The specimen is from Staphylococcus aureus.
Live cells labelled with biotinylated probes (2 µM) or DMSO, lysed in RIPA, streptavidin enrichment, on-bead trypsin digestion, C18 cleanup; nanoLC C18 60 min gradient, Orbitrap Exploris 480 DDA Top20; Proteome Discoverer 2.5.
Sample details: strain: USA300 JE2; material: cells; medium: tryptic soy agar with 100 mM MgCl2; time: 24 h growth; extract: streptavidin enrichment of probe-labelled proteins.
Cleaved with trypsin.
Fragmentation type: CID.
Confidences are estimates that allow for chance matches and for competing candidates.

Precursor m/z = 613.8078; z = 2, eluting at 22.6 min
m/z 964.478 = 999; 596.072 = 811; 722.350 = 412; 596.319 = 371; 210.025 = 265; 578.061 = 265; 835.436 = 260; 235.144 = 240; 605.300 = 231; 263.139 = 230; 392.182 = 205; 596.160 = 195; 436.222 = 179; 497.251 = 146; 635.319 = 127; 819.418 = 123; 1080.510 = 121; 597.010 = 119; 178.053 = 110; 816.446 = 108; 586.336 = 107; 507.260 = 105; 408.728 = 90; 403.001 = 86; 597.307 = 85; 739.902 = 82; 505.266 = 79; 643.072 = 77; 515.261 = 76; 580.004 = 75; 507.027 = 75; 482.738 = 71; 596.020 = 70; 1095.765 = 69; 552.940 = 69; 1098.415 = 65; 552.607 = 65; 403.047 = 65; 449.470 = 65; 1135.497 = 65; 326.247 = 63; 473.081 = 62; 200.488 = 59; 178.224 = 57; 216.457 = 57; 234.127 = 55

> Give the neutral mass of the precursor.
The expression (m/z − 1.00728) × 2 evaluates to 1225.601 Da.

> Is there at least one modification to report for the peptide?
The answer is no.

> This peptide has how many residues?
The peptide is 11 residues long.

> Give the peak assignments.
{"235.144": "a2", "263.139": "b2", "392.182": "b3", "436.222": "y4", "482.738": "y9++", "505.266": "b4", "507.260": "y5", "605.300": "p-NH3++", "635.319": "y6", "722.350": "y7", "835.436": "y8", "964.478": "y9", "1080.510": "b10"}

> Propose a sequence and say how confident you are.
  YVELSQASMAK (prob. 99%)

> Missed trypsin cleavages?
No missed sites.